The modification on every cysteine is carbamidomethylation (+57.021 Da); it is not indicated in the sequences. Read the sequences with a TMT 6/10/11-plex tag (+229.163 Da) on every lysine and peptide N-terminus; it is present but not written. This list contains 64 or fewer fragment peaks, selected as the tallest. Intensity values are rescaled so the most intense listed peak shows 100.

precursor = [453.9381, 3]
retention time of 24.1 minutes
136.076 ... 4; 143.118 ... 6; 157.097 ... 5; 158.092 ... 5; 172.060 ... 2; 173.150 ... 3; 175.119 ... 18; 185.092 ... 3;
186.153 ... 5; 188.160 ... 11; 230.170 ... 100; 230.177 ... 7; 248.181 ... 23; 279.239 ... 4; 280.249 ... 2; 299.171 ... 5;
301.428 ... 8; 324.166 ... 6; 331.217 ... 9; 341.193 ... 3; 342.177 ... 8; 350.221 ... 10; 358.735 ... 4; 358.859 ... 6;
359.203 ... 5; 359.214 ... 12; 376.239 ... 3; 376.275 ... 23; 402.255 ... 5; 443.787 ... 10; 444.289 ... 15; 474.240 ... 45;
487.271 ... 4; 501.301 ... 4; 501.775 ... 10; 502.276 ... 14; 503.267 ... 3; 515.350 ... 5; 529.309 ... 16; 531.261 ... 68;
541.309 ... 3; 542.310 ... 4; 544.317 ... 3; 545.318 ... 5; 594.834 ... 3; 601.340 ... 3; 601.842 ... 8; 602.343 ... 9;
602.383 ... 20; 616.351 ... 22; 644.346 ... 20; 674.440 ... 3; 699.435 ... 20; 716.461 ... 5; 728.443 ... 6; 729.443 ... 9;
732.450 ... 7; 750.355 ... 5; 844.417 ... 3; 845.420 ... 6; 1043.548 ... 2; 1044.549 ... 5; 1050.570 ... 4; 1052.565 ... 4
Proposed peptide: EDGIPSRK
Certainty: 98%
Modified residues: only the fixed ones
Precursor error: +0.1 ppm
Explained intensity: 57%
Protein: MAP/microtubule affinity-regulating kinase 3 (Mark3, Q03141)
Organism: Mus musculus
Neutral mass: 1358.792 Da
Stretches of unproven order: P5-R7
Annotated peaks: 376.275 = y1, 716.461 = y4, 358.735 = y4++, 443.787 = y6++, 501.301 = y7++, 359.214 = b1, 474.240 = b2, 531.261 = b3, 644.346 = b4, 515.350 = y2-NH3, 602.383 = y3-NH3, 699.435 = y4-NH3, 350.221 = y4-NH3++, 331.217 = a1, 503.267 = a3, 616.351 = a4, 341.193 = internal PSR, 230.170 = tag ion

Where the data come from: Organism of origin: Mus musculus. Proteins were cut into peptides with trypsin. Mass spectrometer Q Exactive HF, fragmentation HCD.